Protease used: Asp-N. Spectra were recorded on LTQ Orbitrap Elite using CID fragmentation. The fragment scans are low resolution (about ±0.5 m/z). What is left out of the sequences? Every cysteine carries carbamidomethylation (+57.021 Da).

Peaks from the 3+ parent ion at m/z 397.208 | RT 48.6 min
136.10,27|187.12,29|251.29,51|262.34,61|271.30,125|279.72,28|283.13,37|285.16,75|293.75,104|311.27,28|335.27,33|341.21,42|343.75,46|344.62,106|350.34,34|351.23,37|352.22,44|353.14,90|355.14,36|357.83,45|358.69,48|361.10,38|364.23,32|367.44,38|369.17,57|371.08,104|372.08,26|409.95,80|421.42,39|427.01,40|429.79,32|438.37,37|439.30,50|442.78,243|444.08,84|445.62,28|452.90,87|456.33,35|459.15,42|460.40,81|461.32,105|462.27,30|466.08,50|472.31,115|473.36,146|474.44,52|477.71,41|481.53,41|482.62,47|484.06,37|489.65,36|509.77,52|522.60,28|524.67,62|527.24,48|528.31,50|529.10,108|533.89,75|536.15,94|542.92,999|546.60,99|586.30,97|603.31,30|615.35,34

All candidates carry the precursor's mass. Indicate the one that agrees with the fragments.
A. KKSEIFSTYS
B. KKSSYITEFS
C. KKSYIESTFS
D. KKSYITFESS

Choice A (KKSEIFSTYS). Compare the matched b and y ions: 7 for A, 2 for B, 2 for C and 3 for D.

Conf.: 0.99
Annotated peaks:
542.92 → b9²⁺
473.36 → b4
461.32 → b8²⁺
293.75 → b5²⁺
586.30 → b5 or y5-H2O
474.44 → b4+i
136.10 → imm(Y)